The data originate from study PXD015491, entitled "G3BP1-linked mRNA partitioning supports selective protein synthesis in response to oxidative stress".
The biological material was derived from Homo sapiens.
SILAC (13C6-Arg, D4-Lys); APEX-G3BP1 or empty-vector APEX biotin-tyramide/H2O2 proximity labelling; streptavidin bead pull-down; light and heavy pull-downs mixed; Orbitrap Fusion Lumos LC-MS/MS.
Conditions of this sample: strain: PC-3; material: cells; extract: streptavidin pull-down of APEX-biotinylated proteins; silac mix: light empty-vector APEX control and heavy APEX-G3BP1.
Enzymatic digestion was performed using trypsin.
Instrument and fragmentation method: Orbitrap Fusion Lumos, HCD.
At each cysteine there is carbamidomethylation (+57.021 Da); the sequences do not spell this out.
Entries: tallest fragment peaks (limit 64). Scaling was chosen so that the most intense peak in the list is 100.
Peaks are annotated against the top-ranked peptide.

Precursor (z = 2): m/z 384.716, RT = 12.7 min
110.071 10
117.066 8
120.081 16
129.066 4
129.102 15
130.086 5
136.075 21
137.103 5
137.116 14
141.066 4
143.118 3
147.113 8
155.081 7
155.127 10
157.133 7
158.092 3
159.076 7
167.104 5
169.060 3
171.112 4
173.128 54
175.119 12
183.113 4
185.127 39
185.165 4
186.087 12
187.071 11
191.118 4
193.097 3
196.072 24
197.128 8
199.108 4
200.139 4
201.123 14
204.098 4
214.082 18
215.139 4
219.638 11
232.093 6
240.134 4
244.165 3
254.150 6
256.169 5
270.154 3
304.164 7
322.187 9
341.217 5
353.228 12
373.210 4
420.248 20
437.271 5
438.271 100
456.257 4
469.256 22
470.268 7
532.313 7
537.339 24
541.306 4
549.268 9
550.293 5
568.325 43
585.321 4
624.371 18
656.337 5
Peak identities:
185.127	y1
470.268	y4
256.169	y2
541.306	y5
200.139	a2
Interpretation: NLAVDAR(+10.01)
Probability: 40%
Alternative assignments: GQPLEPK, 10%
More than one sequence is compatible with the scan.
Precursor neutral mass: 767.417 Da